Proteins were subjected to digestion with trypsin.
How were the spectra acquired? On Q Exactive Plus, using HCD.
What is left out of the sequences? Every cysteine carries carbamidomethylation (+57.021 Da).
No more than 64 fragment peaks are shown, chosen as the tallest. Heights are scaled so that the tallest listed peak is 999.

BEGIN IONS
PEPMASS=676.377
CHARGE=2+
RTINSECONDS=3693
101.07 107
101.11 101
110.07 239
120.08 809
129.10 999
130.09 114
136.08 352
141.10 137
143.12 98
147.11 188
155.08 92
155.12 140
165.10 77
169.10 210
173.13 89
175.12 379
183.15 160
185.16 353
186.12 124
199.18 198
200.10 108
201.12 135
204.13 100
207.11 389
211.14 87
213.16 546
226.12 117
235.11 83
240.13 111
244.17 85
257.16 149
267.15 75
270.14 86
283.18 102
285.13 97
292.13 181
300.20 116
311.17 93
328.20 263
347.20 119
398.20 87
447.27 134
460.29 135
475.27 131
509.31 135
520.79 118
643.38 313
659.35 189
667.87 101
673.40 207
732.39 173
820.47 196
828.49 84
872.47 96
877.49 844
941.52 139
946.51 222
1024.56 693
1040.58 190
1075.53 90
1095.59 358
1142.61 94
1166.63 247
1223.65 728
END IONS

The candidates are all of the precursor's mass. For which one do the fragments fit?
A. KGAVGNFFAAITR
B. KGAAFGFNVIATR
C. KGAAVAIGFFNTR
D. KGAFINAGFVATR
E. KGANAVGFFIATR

B, namely KGAAFGFNVIATR. Matched b and y ions per candidate: 7 for A, 14 for B, 8 for C, 7 for D and 8 for E.

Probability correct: 0.99
Peak labels:
* 101.11 = a1+
* 120.08 = F immonium
* 169.10 = b2-NH3+
* 175.12 = y1+
* 185.16 = internal VI-CO
* 186.12 = b2+
* 200.10 = internal GAA
* 213.16 = internal VI
* 240.13 = b3-NH3+
* 257.16 = b3+
* 300.20 = a4+
* 311.17 = b4-NH3+
* 328.20 = b4+
* 347.20 = y3+
* 447.27 = a5+
* 460.29 = y4+
* 475.27 = b5+
* 667.87 = precursor-NH3++
* 673.40 = y6+
* 820.47 = y7+
* 877.49 = y8+
* 1024.56 = y9+
* 1095.59 = y10+
* 1166.63 = y11+
* 1223.65 = y12+